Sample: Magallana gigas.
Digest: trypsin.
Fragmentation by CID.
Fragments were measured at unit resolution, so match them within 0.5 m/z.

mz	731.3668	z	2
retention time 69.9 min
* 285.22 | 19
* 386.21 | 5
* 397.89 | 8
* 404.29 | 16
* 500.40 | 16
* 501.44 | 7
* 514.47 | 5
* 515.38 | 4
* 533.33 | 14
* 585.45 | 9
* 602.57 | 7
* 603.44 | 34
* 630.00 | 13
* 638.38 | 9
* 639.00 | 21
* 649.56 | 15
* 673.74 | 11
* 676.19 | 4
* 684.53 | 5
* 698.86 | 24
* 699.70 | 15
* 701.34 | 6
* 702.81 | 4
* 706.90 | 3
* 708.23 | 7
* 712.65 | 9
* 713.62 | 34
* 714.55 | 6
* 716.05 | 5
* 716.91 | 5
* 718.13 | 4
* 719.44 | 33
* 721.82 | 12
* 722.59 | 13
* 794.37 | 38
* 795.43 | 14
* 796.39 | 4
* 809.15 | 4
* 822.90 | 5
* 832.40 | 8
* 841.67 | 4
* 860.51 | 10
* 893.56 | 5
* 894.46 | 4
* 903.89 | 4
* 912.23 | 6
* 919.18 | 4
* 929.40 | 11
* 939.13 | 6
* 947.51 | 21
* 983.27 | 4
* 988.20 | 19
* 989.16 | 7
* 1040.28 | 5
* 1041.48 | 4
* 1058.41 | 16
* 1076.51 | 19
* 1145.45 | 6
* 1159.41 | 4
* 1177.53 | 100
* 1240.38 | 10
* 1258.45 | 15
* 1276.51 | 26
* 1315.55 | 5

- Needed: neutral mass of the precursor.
  1460.719 Da [(m/z − 1.00728) × 2].

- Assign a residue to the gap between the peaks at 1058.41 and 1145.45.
  Gap 87.04: serine (S), residue mass 87.03.

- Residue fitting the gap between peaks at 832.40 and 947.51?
  A residue mass of 115.03, that of aspartate (D), matches the observed gap of 115.11.

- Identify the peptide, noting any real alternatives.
  NAVTEDLWESLGK
Chance of being right: 99%

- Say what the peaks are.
  285.22 [b3], 404.29 [y4], 533.33 [y5], 630.00 [y11-H2O++ or b6], 639.00 [y11++], 701.34 [y6-H2O], 719.44 [y6], 722.59 [parent-H2O++], 832.40 [y7], 929.40 [b8], 947.51 [y8], 1058.41 [b9], 1076.51 [y9], 1145.45 [b10], 1159.41 [y10-H2O], 1177.53 [y10], 1258.45 [b11], 1276.51 [y11], 1315.55 [b12]

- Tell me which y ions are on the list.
  y4, y5, y6, y7, y8, y9, y10 and y11.

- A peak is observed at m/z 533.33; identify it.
  The peak at m/z 533.33 belongs to y5, i.e. the last 5 residues (ESLGK), charge 1+.